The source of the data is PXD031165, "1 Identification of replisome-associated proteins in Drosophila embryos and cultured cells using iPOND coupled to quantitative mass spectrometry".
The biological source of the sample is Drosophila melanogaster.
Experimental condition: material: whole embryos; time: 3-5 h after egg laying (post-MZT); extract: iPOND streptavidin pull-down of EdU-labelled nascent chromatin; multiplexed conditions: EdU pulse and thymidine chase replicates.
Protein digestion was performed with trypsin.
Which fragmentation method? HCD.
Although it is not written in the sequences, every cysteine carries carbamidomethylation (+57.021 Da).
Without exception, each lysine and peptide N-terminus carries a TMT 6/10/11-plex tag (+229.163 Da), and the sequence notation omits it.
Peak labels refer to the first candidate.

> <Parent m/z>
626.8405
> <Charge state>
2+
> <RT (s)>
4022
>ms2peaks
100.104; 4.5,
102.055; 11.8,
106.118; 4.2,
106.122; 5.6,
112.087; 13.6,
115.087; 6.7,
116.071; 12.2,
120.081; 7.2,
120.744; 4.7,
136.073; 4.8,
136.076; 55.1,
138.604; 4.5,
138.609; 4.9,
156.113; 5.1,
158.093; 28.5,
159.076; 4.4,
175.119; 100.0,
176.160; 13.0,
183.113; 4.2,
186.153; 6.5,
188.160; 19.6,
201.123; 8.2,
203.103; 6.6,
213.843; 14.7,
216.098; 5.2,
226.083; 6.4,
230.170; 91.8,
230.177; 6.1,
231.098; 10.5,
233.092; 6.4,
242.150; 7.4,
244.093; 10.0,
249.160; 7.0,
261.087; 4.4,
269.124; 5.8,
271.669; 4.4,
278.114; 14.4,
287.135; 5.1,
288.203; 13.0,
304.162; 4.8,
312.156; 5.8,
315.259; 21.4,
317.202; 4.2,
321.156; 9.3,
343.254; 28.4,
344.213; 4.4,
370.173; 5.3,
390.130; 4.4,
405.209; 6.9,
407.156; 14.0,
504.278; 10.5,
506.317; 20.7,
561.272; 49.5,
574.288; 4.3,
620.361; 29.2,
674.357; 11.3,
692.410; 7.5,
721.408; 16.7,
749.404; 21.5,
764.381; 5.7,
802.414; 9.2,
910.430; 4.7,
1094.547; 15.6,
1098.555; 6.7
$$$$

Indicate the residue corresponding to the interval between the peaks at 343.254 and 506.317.
The separation is 163.063, consistent with tyrosine (Y) at residue mass 163.063.

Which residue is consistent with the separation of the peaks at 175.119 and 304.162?
The spacing comes out at 129.043. That corresponds to glutamate (E), residue mass 129.043.

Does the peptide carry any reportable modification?
No.

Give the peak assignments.
175.119 (y1 +R), 304.162 (y2 +E), 405.209 (y3 +T), 504.278 (y4 +V), 910.430 (y7 +YNE), 343.254 (b1 +L), 506.317 (b2 +Y), 620.361 (b3 +N), 749.404 (b4 +E), 158.093 (y1-NH3), 287.135 (y2-NH3), 315.259 (a1), 721.408 (a4), 407.156 (YNE internal), 102.055 (imm E), 112.087 (imm R-NH3), 136.076 (imm Y), 230.170 (tag ion)

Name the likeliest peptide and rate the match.
LYNEVTER
Conf.: 99%
Alternative assignments: none

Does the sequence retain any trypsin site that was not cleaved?
Count: 0.